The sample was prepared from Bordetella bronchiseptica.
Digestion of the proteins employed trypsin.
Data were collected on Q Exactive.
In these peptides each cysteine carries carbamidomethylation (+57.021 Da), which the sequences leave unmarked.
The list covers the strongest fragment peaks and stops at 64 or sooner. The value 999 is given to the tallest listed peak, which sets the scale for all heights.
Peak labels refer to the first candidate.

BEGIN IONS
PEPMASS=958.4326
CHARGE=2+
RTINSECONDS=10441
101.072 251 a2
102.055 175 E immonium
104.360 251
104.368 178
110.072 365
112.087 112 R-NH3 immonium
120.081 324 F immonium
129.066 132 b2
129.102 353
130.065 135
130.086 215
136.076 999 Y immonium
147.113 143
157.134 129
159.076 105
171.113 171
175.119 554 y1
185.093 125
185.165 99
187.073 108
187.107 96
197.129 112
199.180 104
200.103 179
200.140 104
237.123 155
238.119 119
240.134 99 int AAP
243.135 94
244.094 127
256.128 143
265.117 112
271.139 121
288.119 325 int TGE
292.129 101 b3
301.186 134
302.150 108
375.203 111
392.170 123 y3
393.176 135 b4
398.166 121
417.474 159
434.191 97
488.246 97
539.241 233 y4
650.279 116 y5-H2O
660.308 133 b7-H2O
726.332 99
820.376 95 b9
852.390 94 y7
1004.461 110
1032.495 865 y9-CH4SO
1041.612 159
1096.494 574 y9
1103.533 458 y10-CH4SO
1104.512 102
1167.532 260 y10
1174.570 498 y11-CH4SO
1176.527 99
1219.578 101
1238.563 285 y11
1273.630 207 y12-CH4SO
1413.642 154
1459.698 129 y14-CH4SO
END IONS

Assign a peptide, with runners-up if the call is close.
GAYTGEVAAPM(ox)LAEFGCR [99%]

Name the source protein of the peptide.
Triosephosphate isomerase (tpiA, Q7WCQ5), residues 76 to 93.

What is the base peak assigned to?
m/z 136.076 is labelled Y immonium, which refers to the immonium ion of tyrosine.

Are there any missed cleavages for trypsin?
Zero.